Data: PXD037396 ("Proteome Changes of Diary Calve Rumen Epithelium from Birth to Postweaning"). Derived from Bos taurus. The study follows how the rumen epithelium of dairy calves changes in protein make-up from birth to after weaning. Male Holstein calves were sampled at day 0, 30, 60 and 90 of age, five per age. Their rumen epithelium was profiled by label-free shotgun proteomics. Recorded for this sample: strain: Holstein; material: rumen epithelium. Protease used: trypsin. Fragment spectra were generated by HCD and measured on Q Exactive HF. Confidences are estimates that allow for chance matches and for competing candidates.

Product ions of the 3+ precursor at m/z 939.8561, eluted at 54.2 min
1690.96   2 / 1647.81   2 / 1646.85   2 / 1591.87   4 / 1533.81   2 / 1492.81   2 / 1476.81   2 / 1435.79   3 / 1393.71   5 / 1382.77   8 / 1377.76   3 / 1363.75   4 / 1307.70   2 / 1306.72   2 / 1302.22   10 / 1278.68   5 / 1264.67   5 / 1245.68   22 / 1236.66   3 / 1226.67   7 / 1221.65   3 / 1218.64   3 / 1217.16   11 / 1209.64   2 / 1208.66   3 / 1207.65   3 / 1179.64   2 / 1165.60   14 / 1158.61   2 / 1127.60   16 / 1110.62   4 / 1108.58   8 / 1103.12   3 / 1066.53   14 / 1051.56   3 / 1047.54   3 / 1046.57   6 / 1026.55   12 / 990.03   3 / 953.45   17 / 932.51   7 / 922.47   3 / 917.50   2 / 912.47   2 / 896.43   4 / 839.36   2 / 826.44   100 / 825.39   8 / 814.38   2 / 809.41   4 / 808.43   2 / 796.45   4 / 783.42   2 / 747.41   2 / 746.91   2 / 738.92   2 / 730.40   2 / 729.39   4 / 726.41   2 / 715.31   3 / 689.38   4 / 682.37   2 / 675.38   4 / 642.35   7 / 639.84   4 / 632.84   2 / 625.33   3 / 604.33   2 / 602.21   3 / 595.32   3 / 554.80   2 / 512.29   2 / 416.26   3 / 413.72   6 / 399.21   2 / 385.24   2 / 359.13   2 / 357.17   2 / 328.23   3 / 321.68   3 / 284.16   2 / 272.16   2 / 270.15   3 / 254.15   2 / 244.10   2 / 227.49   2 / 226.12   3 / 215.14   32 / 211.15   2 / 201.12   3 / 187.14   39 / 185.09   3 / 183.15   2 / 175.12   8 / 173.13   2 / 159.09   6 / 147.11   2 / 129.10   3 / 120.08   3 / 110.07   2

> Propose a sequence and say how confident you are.
TLLGPMLLDRPLDGVVTSLPSPEQLR
Confidence: 0.99

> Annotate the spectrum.
y1+ 175.12, y3+ 416.26, y5+ 642.35, y5++ 321.68, y6+ 729.39, y7+ 826.44, y7++ 413.72, y9+ 1026.55, y10+ 1127.60, y11+ 1226.67, y13+ 1382.77, y17++ 932.51, y18++ 990.03, y19++ 1046.57, y20++ 1103.12, y22++ 1217.16, y23++ 1245.68, y24++ 1302.22, b2+ 215.14, b3+ 328.23, b4+ 385.24, b7+ 726.41, b10+ 1110.62, b13+ 1435.79, b14+ 1492.81, b14++ 746.91, b15+ 1591.87, b15++ 796.45, b16+ 1690.96, y5-NH3+ 625.33, y7-H2O+ 808.43, y7-NH3+ 809.41, y11-H2O+ 1208.66, y11-NH3+ 1209.64, y23-H2O++ 1236.66, b6-H2O+ 595.32, a2+ 187.14, internal-VT-CO 173.13, internal-PL-CO 183.15, internal-PS 185.09, internal-VT 201.12, internal-PL 211.15, internal-LGPM 399.21, b14++ M+1 747.41

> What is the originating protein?
1-phosphatidylinositol 4,5-bisphosphate phosphodiesterase delta-1 (PLCD1, P10895), residues 407 to 432.

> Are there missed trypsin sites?
It has none.

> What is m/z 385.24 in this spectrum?
The ion b4+ accounts for m/z 385.24: the first 4 residues (TLLG), charge 1+.

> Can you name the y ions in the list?
y1, y3, y5, y6, y7, y9, y10, y11, y13, y17, y18, y19, y20, y22, y23 and y24.